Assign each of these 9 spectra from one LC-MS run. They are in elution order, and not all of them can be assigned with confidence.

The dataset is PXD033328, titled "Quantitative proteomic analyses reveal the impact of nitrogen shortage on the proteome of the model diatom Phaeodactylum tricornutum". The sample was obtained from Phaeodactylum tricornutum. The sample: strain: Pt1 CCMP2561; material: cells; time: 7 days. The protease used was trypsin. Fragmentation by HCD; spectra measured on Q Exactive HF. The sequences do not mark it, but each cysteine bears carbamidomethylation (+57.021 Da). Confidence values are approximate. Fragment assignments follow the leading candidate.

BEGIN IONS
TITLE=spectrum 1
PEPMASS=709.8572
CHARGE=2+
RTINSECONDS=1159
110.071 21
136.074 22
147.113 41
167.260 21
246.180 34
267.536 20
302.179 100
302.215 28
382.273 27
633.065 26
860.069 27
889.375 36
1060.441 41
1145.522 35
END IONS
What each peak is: 147.113 -> y1 +K; 246.180 -> y2 +V; 889.375 -> b8; 1060.441 -> b10 +GN
Peptide matches:
- RCGELSADGNIVK, 0.90
From protein: 60S ribosomal protein L10 (PTTT1_LOCUS41520, A0A8J9TUZ2) | Measured neutral mass: 1417.700 Da | Residues whose order the peaks leave open: R1-D8, G9-N10

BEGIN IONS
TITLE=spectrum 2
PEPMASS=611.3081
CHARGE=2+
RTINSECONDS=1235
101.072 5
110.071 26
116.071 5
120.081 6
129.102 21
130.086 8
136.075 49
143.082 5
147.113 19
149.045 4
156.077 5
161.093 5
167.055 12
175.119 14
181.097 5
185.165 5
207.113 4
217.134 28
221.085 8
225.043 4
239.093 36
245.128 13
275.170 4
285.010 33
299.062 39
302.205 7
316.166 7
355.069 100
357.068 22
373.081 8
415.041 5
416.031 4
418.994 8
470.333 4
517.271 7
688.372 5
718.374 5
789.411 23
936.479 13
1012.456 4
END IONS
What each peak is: 147.113 -> y1 +K; 718.374 -> y7; 789.411 -> y8 +A; 936.479 -> y9 +F; 517.271 -> y10(2+) +P; 129.102 -> y1-H2O; 130.086 -> y1-NH3; 161.093 -> a2; 101.072 -> imm Q; 120.081 -> imm F
Peptide matches:
- STPFAAQTAAEK, 0.90
From protein: Small ribosomal subunit protein uS11c (rps11, A0T0J9) | Measured neutral mass: 1220.602 Da | Residues whose order the peaks leave open: S1-T2, A6-E11

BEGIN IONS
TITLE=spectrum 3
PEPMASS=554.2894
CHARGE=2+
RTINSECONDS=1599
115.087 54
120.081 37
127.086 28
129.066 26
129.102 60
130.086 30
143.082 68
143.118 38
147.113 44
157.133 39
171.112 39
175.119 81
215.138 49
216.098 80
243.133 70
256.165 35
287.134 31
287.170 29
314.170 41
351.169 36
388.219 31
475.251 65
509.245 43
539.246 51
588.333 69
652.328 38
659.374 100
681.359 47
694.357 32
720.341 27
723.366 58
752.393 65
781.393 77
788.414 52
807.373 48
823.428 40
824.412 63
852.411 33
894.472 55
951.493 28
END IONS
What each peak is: 147.113 -> y1 +K; 351.169 -> y3 +GM(+15.99); 539.246 -> y5 +ST; 652.328 -> y6 +L; 723.366 -> y7 +A; 852.411 -> y8 +E; 143.082 -> b2 +AA; 256.165 -> b3 +L; 129.102 -> y1-H2O; 130.086 -> y1-NH3; 287.170 -> y3-CH4SO; 388.219 -> y4-CH4SO; 475.251 -> y5-CH4SO; 588.333 -> y6-CH4SO; 659.374 -> y7-CH4SO; 788.414 -> y8-CH4SO; 115.087 -> a2; 314.170 -> int ALE
Peptide matches:
- AALEALSTGM(+15.99)K, 0.99
From protein: Small ribosomal subunit protein uS11c (rps11, A0T0J9) | Measured neutral mass: 1106.564 Da | Residues whose order the peaks leave open: S7-T8, G9-M10

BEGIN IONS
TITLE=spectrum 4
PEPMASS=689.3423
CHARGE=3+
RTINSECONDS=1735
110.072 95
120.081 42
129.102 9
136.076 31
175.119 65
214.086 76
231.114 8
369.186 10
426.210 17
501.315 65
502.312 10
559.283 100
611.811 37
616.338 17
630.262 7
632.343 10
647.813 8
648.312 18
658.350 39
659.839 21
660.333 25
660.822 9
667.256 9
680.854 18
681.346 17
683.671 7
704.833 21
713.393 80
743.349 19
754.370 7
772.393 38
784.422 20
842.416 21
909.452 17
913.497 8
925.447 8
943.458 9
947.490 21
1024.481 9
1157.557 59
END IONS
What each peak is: 175.119 -> y1 +R; 559.283 -> y5; 658.350 -> y6 +V; 772.393 -> y7 +N; 909.452 -> y8 +H; 1024.481 -> y9 +D; 369.186 -> b3 +RPD; 630.262 -> b5 +CT; 743.349 -> b6 +L; 842.416 -> b7 +V; 943.458 -> b8 +T; 1157.557 -> b10 +VD; 647.813 -> b11(2+) +H; 704.833 -> b12(2+) +N; 754.370 -> b13(2+) +V; 925.447 -> b8-H2O; 683.671 -> precursor-NH3(3+); 110.072 -> imm H
Peptide matches:
- RPDCTLVTVDHNVPTADR, 0.99
From protein: 3-isopropylmalate dehydratase (PTTT1_LOCUS3402, A0A8J9SMZ3) | Measured neutral mass: 2065.005 Da | Residues whose order the peaks leave open: R1-D3, C4-T5, P14-D17

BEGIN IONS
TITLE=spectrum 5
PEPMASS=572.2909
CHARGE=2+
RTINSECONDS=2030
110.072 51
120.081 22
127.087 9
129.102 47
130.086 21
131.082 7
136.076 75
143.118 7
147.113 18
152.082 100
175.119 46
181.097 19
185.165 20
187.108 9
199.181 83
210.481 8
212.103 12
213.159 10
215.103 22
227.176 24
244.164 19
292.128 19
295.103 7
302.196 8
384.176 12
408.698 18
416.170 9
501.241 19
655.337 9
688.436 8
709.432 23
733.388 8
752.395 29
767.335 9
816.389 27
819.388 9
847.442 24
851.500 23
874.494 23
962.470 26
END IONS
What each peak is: 147.113 -> y1 +K; 244.164 -> y2 +P; 816.389 -> y7; 408.698 -> y7(2+); 215.103 -> b2 +VD; 129.102 -> y1-H2O; 130.086 -> y1-NH3; 655.337 -> y6-CH4SO; 752.395 -> y7-CH4SO; 187.108 -> a2
Peptide matches:
- VDIPNVDM(+15.99)PK, 0.90
From protein: Uncharacterized protein (PHATRDRAFT_49964, B7GCG4) | Measured neutral mass: 1142.567 Da | Residues whose order the peaks leave open: V1-D2, P4-M8

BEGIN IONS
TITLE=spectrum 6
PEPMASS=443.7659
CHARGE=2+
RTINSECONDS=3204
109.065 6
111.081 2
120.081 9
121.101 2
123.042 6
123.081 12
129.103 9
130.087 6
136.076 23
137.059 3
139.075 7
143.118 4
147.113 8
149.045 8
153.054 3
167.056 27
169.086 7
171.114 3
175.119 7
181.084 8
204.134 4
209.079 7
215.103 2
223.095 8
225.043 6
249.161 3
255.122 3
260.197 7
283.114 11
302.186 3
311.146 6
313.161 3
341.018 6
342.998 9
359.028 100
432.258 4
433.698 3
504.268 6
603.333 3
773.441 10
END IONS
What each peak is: 147.113 -> y1 +K; 260.197 -> y2 +L; 504.268 -> y4 +DE; 603.333 -> y5 +V; 773.441 -> y7 +GL; 171.114 -> b2 +IG; 129.103 -> y1-H2O; 130.087 -> y1-NH3; 143.118 -> a2
Peptide matches:
- IGLVDELK, 0.90
From protein: Acetyl-coa carboxylase (ACC1, B7G7S4) | Measured neutral mass: 885.517 Da | Residues whose order the peaks leave open: D5-E6

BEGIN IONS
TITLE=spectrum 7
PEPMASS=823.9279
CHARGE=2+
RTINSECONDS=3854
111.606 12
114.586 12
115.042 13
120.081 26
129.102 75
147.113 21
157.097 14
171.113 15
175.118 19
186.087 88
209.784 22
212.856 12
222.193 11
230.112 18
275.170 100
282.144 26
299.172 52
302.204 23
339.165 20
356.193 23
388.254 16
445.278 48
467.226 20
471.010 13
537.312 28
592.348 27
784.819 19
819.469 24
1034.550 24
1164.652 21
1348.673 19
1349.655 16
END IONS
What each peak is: 147.113 -> y1 +K; 275.170 -> y3 +GA; 388.254 -> y4 +I; 445.278 -> y5 +G; 592.348 -> y6 +F; 819.469 -> y9 +GGI; 1034.550 -> y11 +SQ; 1348.673 -> y14 +GQE; 186.087 -> b2 +QG; 299.172 -> b3 +L; 356.193 -> b4 +G; 129.102 -> y1-H2O; 282.144 -> b3-NH3; 339.165 -> b4-NH3; 467.226 -> b5-NH3; 171.113 -> int GL; 120.081 -> imm F
Peptide matches:
- QGLGQESQGGIFGIGAK, 0.99
From protein: Uncharacterized protein (PHATRDRAFT_42891, B7FPY0) | Measured neutral mass: 1645.841 Da | Residues whose order the peaks leave open: Q1-G2, Q5-E6, S7-Q8, G9-I11, G15-A16

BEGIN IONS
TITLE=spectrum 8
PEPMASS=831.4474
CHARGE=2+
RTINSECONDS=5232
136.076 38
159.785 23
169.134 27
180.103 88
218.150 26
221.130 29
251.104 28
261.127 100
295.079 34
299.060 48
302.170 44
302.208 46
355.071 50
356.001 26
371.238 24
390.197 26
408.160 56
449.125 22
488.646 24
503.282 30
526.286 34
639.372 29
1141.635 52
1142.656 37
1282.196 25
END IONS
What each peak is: 390.197 -> y3 +QDK; 503.282 -> y4 +L; 1141.635 -> y10; 261.127 -> b2 +LM(+15.99); 408.160 -> b3 +M(+15.99); 526.286 -> int PTDLV; 639.372 -> int PTDLVL
Peptide matches:
- LM(+15.99)M(+15.99)LPTDLVLLQDK, 0.90
From protein: Plant heme peroxidase family profile domain-containing protein (PHATR_13244, B5Y3E9) | Measured neutral mass: 1660.880 Da | Residues whose order the peaks leave open: L1-M2, P5-L10, Q12-K14

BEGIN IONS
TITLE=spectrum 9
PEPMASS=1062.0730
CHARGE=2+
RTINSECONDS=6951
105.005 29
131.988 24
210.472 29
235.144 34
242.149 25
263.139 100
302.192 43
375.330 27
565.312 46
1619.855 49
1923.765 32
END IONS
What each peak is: 565.312 -> y5; 1619.855 -> y15; 263.139 -> b2 +YV; 235.144 -> a2; 242.149 -> int LQ
Peptide matches:
- YVLQPTLVTSLVEDGVYAR, 0.60
Measured neutral mass: 2122.131 Da